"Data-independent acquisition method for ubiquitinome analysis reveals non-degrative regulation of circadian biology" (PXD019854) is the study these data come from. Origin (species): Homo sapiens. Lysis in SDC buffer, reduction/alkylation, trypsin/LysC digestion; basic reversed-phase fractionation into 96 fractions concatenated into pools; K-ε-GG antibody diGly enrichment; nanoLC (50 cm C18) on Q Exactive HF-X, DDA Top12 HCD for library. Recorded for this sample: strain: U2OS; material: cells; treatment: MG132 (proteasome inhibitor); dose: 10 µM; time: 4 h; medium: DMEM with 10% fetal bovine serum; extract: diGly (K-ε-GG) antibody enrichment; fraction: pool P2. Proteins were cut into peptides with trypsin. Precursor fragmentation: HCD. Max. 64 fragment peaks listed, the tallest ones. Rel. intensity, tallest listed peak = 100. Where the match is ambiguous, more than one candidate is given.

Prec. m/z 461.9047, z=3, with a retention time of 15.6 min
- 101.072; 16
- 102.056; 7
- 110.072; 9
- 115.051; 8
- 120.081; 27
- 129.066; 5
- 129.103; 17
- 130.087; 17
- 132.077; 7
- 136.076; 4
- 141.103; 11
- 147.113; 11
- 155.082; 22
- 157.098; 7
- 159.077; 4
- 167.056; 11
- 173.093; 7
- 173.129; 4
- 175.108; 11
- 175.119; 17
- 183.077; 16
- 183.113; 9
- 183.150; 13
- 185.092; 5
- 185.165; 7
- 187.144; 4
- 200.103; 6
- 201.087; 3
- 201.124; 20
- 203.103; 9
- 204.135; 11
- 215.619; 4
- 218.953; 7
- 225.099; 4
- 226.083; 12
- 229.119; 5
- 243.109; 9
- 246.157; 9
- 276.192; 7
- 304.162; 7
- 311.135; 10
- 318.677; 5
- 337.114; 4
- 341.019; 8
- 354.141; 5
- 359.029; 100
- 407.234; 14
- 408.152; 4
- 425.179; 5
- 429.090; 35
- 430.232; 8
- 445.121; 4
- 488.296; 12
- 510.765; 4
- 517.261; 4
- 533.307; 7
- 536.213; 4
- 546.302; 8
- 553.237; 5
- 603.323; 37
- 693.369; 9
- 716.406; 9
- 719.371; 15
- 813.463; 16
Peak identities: y1 +R = 175.119; y2 +A = 246.157; y3 +K[GG] = 488.296; y4 +D = 603.323; y5 +I = 716.406; y6 +P = 813.463; y6++ = 407.234; b2 +EA = 201.087; b2-H2O = 183.077; b3-H2O = 311.135; b4-H2O = 425.179; b5-H2O = 553.237; a1 = 102.056; a2 = 173.093; imm(Q) = 101.072
Call: EAQNQPIDK[GG]AR - 99%
Modifications: a diglycine remnant of ubiquitin on K9
Matched intensity: 25%
Cleavages seen: 7 of 10
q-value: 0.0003
Protein's organism: Homo sapiens
Residues the ladder does not order: E1-A2, Q3-Q5